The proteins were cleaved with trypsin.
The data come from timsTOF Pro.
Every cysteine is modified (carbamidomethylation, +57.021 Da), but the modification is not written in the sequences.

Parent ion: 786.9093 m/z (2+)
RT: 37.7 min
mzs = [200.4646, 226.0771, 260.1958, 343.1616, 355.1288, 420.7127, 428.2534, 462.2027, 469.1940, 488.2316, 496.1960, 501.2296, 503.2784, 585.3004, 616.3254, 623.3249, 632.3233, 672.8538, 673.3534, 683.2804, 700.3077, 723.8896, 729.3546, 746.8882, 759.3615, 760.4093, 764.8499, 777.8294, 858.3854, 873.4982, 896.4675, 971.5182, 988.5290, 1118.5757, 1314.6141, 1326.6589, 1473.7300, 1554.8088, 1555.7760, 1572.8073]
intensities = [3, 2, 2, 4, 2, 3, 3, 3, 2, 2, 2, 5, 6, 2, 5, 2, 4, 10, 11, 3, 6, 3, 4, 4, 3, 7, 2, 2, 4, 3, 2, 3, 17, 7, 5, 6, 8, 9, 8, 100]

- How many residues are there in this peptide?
  Residues: 13.

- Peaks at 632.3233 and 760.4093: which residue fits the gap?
  Observed difference: 128.0860. Matching residue: lysine (K). Residue mass: 128.0950.

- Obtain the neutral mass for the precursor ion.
  It comes to 1571.804 Da, via (m/z − 1.00728) × 2.

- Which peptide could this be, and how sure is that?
  * VENLEDIKEQDIK (confidence 99%)

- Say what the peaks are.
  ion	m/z
y2	260.20
y4	503.28
y5	632.32
y6	760.41
y7	873.50
y8	988.53
y11²⁺	672.85
y12	1473.73
b3	343.16
b6	700.31
y7-H2O²⁺	428.25
y8-NH3	971.52
y11-H2O	1326.66
b6-NH3	683.28
precursor	1572.81
KEQD internal	501.23
y11²⁺ isotope	673.35

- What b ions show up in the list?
  b3 and b6.

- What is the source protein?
  Complement component C6 (LOC113039134, A0A6P6IYH3, Carassius auratus), residues 592 to 604 (other genes whose proteins hold it: 1).

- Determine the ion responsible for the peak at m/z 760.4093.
  That's y6 at m/z 760.4093, in other words the last 6 residues (KEQDIK), charge 1+.

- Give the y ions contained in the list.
  y2, y4, y5, y6, y7, y8, y11 and y12.